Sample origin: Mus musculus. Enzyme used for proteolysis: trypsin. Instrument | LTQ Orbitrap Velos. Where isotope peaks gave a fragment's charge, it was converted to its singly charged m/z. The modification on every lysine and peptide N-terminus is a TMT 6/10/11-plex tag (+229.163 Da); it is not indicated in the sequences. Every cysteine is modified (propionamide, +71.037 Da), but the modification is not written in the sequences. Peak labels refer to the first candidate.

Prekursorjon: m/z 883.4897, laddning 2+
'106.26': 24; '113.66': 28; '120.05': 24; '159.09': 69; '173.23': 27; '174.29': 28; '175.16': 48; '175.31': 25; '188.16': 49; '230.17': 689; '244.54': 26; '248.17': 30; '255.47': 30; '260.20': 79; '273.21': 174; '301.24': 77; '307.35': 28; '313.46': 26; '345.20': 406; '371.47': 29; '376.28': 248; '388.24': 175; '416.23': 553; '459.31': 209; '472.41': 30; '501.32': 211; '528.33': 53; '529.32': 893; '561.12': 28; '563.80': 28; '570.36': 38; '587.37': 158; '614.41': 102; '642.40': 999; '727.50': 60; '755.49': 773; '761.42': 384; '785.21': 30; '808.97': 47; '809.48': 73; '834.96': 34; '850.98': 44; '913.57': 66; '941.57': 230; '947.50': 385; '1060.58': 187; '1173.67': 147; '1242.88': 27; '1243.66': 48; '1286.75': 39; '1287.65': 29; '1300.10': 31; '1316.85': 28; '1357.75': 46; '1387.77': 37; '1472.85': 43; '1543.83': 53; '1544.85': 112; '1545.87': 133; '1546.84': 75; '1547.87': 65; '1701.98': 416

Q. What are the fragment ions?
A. {"y1 +K": 376.28, "b1 +D": 345.20, "b2 +A": 416.23, "b3 +L": 529.32, "b4 +L": 642.40, "b5 +L": 755.49, "b6 +W": 941.57, "y2-64": 459.31, "y3-64": 587.37, "y4-64": 761.42, "y5-64": 947.50, "y6-64": 1060.58, "y7-64": 1173.67, "y8-64": 1286.75, "a2": 388.24, "a3": 501.32, "a4": 614.41, "a6": 913.57, "Imm-W": 159.09, "whole tag": 230.17}

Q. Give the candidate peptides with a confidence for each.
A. DALLLWCQM(ox)K
Estimated confidence: high, 99%
Other contenders: none

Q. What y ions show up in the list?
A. y1.

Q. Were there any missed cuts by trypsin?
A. There are none.

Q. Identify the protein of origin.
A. Spectrin beta chain, erythrocytic (Sptb, P15508), residues 177 to 186 (shared; other genes: 3).

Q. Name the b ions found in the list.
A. b1, b2, b3, b4, b5 and b6.